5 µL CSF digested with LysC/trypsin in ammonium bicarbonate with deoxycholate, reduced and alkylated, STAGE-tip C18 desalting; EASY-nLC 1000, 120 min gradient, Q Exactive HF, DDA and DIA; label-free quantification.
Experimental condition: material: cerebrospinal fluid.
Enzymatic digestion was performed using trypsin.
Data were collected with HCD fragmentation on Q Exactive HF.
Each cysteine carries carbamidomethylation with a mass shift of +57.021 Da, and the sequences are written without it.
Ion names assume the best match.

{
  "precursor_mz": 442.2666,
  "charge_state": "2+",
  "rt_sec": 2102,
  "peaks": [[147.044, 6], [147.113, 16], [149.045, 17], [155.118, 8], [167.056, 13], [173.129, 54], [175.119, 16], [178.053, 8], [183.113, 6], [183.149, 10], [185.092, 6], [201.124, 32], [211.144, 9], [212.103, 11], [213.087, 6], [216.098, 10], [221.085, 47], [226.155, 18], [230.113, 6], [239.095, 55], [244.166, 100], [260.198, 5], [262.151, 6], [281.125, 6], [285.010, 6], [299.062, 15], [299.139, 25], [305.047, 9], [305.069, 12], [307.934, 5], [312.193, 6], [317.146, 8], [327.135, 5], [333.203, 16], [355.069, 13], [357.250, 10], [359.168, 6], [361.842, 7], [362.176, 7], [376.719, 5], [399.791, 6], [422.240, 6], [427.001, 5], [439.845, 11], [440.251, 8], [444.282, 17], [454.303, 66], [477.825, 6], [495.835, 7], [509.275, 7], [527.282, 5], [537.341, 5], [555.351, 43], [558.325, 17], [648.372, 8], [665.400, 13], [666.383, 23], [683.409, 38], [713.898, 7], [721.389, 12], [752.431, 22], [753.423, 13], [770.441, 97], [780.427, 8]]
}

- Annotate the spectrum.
  - y1, 147.113
- y2, 244.166
- y3, 357.250
- y4, 454.303
- y5, 555.351
- y6, 683.409
- y7, 770.441
- b2, 201.124
- b5, 527.282
- y2-18, 226.155
- y5-18, 537.341
- y6-18, 665.400
- y6-17, 666.383
- y6-18^2, 333.203
- y7-18, 752.431
- y7-18^2, 376.719
- b2-18, 183.113
- b5-18, 509.275
- a2, 173.129
- int PL-28, 183.149
- int PL, 211.144
- int QT-18, 212.103
- int SQ, 216.098
- int QT, 230.113
- int TPL, 312.193
- int SQT, 317.146
- int QTPL, 440.251

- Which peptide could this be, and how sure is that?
  1. LSQTPLPK, 0.99

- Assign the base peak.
  m/z 244.166 is y2: the last 2 residues (PK), charge 1+.

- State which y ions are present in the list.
  y1, y2, y3, y4, y5, y6 and y7.